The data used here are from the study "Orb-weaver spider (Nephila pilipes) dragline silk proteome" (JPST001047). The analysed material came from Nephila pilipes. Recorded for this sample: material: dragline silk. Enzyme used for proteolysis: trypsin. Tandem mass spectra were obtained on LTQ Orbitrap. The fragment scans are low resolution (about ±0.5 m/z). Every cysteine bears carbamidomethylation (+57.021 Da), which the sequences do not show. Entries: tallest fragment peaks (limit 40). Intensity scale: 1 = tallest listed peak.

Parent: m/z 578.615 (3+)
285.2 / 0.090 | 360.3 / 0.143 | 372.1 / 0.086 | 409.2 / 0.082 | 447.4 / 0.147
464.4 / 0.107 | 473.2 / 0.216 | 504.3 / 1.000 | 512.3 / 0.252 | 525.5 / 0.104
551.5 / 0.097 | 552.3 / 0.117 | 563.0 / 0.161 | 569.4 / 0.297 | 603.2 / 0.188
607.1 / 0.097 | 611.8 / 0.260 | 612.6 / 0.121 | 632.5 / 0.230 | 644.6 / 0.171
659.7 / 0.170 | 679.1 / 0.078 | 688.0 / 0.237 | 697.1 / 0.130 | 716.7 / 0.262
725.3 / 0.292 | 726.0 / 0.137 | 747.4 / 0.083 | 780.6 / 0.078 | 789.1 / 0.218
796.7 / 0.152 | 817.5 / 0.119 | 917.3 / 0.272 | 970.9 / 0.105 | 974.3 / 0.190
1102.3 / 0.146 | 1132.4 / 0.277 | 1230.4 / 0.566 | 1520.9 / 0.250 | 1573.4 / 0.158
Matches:
  AAAAGGLGGYGAGQQGSGQR (prob. 99%)
PTMs: none
Calculated mass: 1732.8241 Da
Share of listed intensity explained: 73%
Backbone bonds with an ion: 14 of 19
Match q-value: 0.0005
Measured neutral mass: 1732.823 Da
Peptide ends: one end was not made by the enzyme
Annotated peaks: 360.3 -> y3; 447.4 -> y4; 504.3 -> y5; 632.5 -> y6; 817.5 -> y8; 409.2 -> y8++; 473.2 -> y10++; 611.8 -> y13++; 697.1 -> y15++; 725.3 -> y16++; 1520.9 -> y17; 796.7 -> y18++; 512.3 -> b7; 569.4 -> b8; 917.3 -> b12; 974.3 -> b13; 1230.4 -> b15; 644.6 -> b16++; 780.6 -> b19++; 464.4 -> y10-H2O++; 607.1 -> b15-H2O++; 679.1 -> b17-H2O++; 285.2 -> b4 or y2-H2O; 688.0 -> b17++ or y15-H2O++; 716.7 -> b18++ or y16-H2O++